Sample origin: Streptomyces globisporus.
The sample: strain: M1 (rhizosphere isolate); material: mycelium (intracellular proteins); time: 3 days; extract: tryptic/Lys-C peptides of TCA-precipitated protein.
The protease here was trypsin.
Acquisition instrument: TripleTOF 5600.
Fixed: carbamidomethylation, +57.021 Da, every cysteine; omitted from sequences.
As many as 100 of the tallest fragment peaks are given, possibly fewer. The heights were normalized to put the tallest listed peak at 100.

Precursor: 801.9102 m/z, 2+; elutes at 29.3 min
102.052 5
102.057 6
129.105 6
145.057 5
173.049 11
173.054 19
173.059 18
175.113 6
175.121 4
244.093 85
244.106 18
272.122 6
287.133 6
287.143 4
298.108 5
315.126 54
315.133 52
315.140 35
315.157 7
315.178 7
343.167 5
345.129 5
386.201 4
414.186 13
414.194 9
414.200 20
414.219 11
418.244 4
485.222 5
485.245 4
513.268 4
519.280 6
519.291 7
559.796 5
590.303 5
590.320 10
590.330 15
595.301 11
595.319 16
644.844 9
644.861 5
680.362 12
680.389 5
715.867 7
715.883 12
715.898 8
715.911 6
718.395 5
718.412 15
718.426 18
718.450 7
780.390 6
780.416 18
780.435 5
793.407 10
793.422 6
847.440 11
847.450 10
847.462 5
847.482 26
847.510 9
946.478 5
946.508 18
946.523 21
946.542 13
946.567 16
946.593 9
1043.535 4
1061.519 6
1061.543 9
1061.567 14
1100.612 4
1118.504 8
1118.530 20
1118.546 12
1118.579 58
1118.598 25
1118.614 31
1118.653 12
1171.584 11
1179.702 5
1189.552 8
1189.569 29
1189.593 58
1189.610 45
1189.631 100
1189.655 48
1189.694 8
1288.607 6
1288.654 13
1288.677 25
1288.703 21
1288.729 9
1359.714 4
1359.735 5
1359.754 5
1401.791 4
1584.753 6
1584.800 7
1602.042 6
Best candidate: [+43.0058]-EAAVAGDVEKATTAAR
Reliability: fairly confident
Modified residues: carbamylation on the N-terminus
Chemical formula: C65H111N21O26
Error: +3.1 ppm
Explained intensity: 34%
Cleavages seen: 13 of 15
Protein match: Small ribosomal subunit protein bS20 (rpsT, A0ABM9GV74)
Neutral mass: 1601.806 Da
Peak identities:
175.121	y1 +R
418.244	y4 +TAA
519.291	y5 +T
590.330	y6 +A
718.426	y7 +K
847.462	y8 +E
946.523	y9 +V
1061.567	y10 +D
1118.579	y11 +G
559.796	y11 2+
1189.610	y12 +A
595.319	y12 2+
1288.677	y13 +V
644.844	y13 2+
1359.714	y14 +A
680.362	y14 2+
715.883	y15 2+ +A
173.054	b1 +[+43.0058]-E
244.093	b2 +A
315.133	b3 +A
414.200	b4 +V
485.245	b5 +A
1043.535	y10-H2O
1171.584	y12-H2O
287.133	a3
793.407	p-NH3 2+